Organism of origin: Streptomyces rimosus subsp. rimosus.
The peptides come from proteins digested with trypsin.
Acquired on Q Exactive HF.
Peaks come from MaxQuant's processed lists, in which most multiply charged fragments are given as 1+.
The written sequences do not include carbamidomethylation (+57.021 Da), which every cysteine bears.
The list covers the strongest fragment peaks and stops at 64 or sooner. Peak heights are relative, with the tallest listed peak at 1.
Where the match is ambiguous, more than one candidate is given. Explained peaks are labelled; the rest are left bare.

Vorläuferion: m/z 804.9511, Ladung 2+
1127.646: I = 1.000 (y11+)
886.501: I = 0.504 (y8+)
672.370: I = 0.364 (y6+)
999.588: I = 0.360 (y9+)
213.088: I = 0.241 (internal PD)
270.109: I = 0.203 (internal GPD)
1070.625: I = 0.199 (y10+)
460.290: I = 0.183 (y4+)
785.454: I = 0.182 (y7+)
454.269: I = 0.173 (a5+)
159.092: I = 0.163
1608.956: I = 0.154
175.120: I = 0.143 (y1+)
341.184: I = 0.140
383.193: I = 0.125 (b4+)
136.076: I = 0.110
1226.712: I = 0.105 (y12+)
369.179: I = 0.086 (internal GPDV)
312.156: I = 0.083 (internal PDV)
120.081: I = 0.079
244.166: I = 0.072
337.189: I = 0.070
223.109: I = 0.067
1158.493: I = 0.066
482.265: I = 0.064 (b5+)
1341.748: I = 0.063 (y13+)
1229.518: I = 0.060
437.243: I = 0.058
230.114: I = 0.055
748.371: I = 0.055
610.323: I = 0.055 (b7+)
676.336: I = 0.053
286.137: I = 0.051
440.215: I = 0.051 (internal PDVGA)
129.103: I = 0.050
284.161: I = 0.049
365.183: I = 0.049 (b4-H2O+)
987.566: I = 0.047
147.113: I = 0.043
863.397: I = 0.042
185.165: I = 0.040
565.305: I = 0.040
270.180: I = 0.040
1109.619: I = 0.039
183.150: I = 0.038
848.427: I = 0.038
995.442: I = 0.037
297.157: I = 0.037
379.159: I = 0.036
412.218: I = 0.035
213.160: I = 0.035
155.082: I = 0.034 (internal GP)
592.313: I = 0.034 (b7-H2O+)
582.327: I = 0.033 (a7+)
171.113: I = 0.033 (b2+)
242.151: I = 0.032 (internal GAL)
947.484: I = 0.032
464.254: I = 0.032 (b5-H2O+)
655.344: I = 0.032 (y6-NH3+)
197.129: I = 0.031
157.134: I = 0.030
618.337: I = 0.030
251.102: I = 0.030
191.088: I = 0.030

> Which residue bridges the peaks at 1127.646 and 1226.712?
A gap of 99.066 fits valine (V), residue mass 99.068.

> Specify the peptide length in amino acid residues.
16 residues.

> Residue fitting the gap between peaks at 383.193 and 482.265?
A difference of 99.072 is observed; it matches valine (V), residue mass 99.068.

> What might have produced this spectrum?
LGPDVGALTLPDATLR
Assignment confidence: 0.99
Next best: -

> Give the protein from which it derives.
Ribosomal RNA large subunit methyltransferase M (rlmM, A0ABY3Z1N2), residues 33 to 48.

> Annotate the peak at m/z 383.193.
Peak at m/z 383.193, assigned b4+: the first 4 residues (LGPD), charge 1+.